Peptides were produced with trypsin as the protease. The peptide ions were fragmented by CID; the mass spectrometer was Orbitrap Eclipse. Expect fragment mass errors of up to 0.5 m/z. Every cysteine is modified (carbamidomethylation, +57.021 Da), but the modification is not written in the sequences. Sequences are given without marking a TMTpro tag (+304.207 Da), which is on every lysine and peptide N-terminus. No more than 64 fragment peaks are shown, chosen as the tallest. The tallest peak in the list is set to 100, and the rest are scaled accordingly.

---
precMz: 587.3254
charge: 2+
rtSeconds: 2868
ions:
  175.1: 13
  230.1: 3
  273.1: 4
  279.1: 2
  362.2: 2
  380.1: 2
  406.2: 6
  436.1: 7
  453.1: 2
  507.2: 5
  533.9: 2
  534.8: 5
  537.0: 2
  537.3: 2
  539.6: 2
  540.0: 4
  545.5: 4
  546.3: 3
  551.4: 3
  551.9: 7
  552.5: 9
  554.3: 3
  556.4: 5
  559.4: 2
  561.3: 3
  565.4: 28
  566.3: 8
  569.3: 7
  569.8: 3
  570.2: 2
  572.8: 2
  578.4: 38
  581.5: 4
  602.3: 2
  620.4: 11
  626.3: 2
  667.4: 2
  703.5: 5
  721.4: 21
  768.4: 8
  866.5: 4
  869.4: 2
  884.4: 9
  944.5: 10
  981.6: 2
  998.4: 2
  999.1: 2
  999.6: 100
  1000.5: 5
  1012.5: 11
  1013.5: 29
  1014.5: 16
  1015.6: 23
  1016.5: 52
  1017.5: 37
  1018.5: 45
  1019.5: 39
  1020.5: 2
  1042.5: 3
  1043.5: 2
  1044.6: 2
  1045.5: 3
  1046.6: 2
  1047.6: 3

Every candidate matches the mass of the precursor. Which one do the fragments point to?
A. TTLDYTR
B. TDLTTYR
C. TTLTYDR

Answer: C (TTLTYDR). Number of matched b and y ions: 8 for A, 5 for B and 11 for C.

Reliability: 99%
Fragment ions:
175.1  y1
273.1  y2-NH3
406.2  b1
436.1  y3-NH3
507.2  b2
554.3  y4
578.4  precursor-H2O++
602.3  b3-H2O
620.4  b3
667.4  y5
703.5  b4-H2O
721.4  b4
768.4  y6
866.5  b5-H2O
884.4  b5
981.6  b6-H2O
999.6  b6
1000.5  b6 13C